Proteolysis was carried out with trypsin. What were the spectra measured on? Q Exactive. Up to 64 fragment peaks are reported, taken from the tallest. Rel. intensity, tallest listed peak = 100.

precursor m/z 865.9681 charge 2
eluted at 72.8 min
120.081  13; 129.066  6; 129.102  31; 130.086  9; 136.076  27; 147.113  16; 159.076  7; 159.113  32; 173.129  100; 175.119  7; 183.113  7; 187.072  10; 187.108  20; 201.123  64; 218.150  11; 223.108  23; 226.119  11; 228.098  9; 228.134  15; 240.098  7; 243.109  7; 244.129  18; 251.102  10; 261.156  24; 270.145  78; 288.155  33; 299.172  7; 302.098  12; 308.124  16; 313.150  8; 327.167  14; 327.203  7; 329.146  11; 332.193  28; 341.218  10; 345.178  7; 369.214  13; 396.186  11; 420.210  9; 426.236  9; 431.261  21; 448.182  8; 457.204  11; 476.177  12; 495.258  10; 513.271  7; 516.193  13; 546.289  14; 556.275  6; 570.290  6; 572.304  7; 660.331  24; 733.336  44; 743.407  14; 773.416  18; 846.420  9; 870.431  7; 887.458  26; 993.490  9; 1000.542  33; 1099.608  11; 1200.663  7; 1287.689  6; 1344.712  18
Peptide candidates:
#1 SISVGSTVLNLNDVANK - 99%
PTMs: none
Chemical formula: C73H127N21O27
Error: +0.4 ppm
Cleavages seen: 15 of 16
Neutral mass: 1729.922 Da
Annotated peaks: {"129.102": "y1-H2O", "130.086": "y1-NH3", "147.113": "y1", "159.113": "internal SV-CO", "173.129": "a2", "183.113": "b2-H2O", "187.108": "internal SV", "201.123": "b2", "228.134": "internal LN", "244.129": "y2-NH3", "261.156": "y2", "270.145": "b3-H2O", "288.155": "b3", "327.203": "internal VLN", "329.146": "internal NDV", "332.193": "y3", "341.218": "internal LNL", "345.178": "internal VGST", "369.214": "b4-H2O", "426.236": "b5-H2O", "431.261": "y4", "457.204": "internal NLND", "513.271": "b6-H2O", "546.289": "y5", "660.331": "y6", "773.416": "y7", "870.431": "y8-NH3", "887.458": "y8", "1000.542": "y9", "1099.608": "y10", "1200.663": "y11", "1287.689": "y12", "1344.712": "y13"}